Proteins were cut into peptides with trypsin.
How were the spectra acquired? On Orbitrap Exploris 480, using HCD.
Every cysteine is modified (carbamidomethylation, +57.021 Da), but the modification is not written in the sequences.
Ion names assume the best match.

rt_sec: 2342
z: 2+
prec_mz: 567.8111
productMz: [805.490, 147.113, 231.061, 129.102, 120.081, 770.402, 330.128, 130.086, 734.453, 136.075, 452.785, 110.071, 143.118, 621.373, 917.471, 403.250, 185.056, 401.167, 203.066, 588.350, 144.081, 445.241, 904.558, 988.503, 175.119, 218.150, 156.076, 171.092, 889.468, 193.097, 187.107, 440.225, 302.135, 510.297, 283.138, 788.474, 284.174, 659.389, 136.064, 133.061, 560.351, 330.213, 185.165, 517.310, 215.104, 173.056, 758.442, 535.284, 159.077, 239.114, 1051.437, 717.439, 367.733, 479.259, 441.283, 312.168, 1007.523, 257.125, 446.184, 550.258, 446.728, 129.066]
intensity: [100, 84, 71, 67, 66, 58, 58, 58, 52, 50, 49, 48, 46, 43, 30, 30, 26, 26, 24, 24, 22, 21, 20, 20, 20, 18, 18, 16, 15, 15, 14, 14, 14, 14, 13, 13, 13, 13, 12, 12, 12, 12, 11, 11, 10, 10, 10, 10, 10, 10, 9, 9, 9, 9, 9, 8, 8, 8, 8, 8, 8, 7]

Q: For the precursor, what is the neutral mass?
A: A neutral mass of 1133.608 Da follows from (m/z − 1.00728) × 2.

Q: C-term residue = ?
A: The residue is lysine (K).

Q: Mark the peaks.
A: y1 at 147.113; y2 at 218.150; y4 at 479.259; y5 at 621.373; y6 at 734.453; y6++ at 367.733; y7 at 805.490; y7++ at 403.250; y8 at 904.558; y8++ at 452.785; y9++ at 510.297; b2 at 231.061; b3 at 330.128; b4 at 401.167; b7 at 770.402; b8 at 917.471; b9 at 988.503; y1-H2O at 129.102; y1-NH3 at 130.086; y6-NH3 at 717.439; y7-NH3 at 788.474; a2 at 203.066; a3 at 302.135; internal DV-CO at 187.107; internal DV at 215.104; internal ALK[Methyl]N at 441.283; internal LK[Methyl]NF at 517.310; immonium F at 120.081

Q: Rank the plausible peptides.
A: DDVALK[Methyl]NFAK
Confidence: 90%

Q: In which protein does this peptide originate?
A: Ferritin heavy chain (FTH1, P02794), residues 45 to 54.

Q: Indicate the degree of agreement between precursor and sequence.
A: Theoretical m/z = 567.8113, thus error = -0.4 ppm.

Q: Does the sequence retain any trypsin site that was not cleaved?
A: Missed cleavages: none.

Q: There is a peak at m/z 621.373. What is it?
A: The ion y5 gives the peak at m/z 621.373; it corresponds to the last 5 residues (KNFAK), charge 1+.